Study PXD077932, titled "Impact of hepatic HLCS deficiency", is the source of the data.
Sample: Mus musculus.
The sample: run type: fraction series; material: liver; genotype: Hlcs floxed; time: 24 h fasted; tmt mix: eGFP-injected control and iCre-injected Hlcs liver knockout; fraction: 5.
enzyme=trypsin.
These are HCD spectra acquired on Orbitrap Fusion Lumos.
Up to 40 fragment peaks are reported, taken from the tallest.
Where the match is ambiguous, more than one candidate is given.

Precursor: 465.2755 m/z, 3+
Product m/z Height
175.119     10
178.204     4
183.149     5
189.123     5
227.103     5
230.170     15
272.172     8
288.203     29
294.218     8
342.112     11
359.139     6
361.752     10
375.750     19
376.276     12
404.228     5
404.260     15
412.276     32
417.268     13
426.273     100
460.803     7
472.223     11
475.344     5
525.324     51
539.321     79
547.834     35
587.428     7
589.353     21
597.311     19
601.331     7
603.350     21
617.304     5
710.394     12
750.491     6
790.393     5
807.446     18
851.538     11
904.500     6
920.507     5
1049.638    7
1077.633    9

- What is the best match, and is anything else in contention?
  [TMT6plex]-K[TMT6plex]YTPEQVA
ID confidence: 90%
Other contenders: n/a

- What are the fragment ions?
  189.123 → y2
587.428 → b1
294.218 → b1²⁺
750.491 → b2
375.750 → b2²⁺
851.538 → b3
426.273 → b3²⁺
1077.633 → b5
539.321 → b5²⁺
603.350 → b6²⁺
417.268 → b3-H2O²⁺
1049.638 → a5
227.103 → internal PE
230.170 → intact tag

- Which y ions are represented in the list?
  y2.

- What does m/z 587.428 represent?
  m/z 587.428 is labelled b1, which refers to the first residue (K), charge 1+.